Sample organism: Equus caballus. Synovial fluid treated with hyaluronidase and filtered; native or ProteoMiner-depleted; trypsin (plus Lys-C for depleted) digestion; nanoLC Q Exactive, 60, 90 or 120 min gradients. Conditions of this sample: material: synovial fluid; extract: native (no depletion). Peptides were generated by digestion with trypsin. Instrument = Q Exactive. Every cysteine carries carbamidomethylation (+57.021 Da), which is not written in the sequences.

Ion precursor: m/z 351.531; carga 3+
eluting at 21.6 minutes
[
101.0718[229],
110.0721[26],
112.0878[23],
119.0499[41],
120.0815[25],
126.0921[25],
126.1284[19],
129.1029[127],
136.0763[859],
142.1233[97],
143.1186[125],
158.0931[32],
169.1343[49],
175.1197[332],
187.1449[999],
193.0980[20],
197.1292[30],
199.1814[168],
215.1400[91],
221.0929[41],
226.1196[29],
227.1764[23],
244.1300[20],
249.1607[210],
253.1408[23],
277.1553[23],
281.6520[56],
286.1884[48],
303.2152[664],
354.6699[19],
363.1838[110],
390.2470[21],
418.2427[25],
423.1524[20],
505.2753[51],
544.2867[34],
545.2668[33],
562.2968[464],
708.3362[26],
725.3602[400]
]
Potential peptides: {"TLIYGN[+0.9840]SKR": "very strong"}
PTMs: deamidation on N6
Molecular formula: C46H77N13O15
Cleavages seen: 7 of 8
From protein: Immmunoglobulin lambda light chain variable region (IGL, A0A0A1E966)
Location: 67-75
Species: Equus caballus
Measured neutral mass: 1051.571 Da
Stretches of unproven order: T1-L2
Fragment matches:
- R-NH3 immonium, 112.0878
- Y immonium, 136.0763
- y1-NH3, 158.0931
- y1, 175.1197
- a2, 187.1449
- internal-YG-CO, 193.0980
- b2-H2O, 197.1292
- internal-LI-CO, 199.1814
- b2, 215.1400
- internal-YG, 221.0929
- internal-LI, 227.1764
- internal-IY-CO, 249.1607
- y4^2, 253.1408
- internal-IY, 277.1553
- y5^2, 281.6520
- y2-NH3, 286.1884
- y2, 303.2152
- y6-NH3^2, 354.6699
- y6^2, 363.1838
- y3, 390.2470
- internal-YGN[+0.9840]S, 423.1524
- y4, 505.2753
- y5-H2O, 544.2867
- y5-NH3, 545.2668
- y5, 562.2968
- y6-NH3, 708.3362
- y6, 725.3602